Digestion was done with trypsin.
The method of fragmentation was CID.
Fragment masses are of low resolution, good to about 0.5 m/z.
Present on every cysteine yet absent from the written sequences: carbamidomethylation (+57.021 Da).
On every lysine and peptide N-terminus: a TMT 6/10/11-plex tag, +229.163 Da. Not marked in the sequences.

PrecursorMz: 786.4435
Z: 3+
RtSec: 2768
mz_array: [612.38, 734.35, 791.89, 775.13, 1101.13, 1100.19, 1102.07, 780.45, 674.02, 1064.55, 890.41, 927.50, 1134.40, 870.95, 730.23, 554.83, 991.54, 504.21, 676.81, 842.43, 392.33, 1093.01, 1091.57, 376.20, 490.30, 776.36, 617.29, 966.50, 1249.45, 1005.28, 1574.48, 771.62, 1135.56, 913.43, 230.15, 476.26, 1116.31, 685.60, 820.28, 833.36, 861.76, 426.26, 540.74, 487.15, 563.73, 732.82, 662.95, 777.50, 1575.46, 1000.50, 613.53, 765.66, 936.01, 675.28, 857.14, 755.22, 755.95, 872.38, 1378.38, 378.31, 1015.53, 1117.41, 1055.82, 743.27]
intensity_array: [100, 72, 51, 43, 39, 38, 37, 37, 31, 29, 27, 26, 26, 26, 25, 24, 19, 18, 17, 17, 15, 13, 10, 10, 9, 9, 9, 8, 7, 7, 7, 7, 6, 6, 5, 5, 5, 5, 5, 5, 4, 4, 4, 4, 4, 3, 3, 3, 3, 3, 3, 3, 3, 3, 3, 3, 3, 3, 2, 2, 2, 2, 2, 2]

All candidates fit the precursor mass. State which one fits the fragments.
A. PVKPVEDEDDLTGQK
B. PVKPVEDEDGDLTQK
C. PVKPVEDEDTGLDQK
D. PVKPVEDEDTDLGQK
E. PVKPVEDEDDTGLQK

E, namely PVKPVEDEDDTGLQK. Matches (b and y ions) = 20 for A, 20 for B, 19 for C, 20 for D and 24 for E.

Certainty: 99%
Peak labels: 376.20 = y1 +K; 504.21 = y2 +Q; 617.29 = y3 +L; 674.02 = y4 +G; 775.13 = y5 +T; 890.41 = y6 +D; 1005.28 = y7 +D; 1134.40 = y8 +E; 1249.45 = y9 +D; 1378.38 = y10 +E; 1574.48 = y12 +PV; 966.50 = y13^2 +K; 426.26 = b2 +PV; 392.33 = b3^2 +K; 490.30 = b5^2 +PV; 554.83 = b6^2 +E; 612.38 = b7^2 +D; 676.81 = b8^2 +E; 734.35 = b9^2 +D; 791.89 = b10^2 +D; 842.43 = b11^2 +T; 870.95 = b12^2 +G; 927.50 = b13^2 +L; 991.54 = b14^2 +Q; 487.15 = y2-NH3; 872.38 = y6-H2O; 730.23 = y11-H2O^2; 1091.57 = b6-NH3; 833.36 = b11-H2O^2; 780.45 = parent-H2O^3; 1135.56 = y8 iso1; 1575.46 = y12 iso1